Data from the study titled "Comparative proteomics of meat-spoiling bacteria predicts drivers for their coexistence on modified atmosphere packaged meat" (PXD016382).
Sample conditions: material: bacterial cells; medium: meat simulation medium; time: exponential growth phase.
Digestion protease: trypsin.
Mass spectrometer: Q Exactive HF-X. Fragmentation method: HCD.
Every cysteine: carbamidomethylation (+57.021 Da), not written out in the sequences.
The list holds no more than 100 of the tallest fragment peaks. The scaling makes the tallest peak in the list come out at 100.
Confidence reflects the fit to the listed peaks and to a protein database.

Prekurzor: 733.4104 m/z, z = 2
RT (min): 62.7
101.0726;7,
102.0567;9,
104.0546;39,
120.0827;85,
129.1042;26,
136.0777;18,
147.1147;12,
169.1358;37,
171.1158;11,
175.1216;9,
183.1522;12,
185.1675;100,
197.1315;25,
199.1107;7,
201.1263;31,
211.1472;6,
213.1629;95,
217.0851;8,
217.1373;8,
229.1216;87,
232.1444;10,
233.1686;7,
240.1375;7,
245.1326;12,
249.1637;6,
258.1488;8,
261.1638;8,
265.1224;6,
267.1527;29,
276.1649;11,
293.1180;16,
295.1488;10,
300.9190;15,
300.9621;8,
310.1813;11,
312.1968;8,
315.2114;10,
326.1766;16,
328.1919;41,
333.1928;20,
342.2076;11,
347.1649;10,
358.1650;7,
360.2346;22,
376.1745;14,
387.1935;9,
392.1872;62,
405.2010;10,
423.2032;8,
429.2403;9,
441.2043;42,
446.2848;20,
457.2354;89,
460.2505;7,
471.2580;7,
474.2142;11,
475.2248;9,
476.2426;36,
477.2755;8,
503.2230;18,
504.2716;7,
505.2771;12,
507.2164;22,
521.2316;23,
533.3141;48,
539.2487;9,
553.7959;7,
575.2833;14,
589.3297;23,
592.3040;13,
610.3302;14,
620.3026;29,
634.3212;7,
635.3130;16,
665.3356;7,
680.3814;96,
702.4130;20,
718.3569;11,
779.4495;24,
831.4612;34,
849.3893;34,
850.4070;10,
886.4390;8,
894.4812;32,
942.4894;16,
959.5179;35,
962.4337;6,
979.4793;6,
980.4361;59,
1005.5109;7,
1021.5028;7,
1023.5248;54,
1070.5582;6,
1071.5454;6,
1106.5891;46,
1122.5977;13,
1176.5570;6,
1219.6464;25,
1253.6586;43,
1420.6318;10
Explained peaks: 147.11 y1 +K | 405.20 y3 +EE | 476.24 y4 +A | 589.33 y5 +I | 702.41 y6 +L | 831.46 y7 +E | 959.52 y8 +Q | 1106.59 y9 +F | 553.80 y9(2+) | 1253.66 y10 +F | 213.16 b2 +VL | 360.23 b3 +F | 129.10 y1-H2O | 258.15 y2-H2O | 387.19 y3-H2O | 942.49 y8-NH3 | 471.26 y8-H2O(2+) | 185.17 a2 | 101.07 imm(Q) | 102.06 imm(E) | 120.08 imm(F)
Interpretation: VLFFQELIAEEK
Assignment confidence: very strong
Theoretical neutral mass: 1464.7864 Da
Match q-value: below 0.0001
Residues whose order the peaks leave open: V1-L2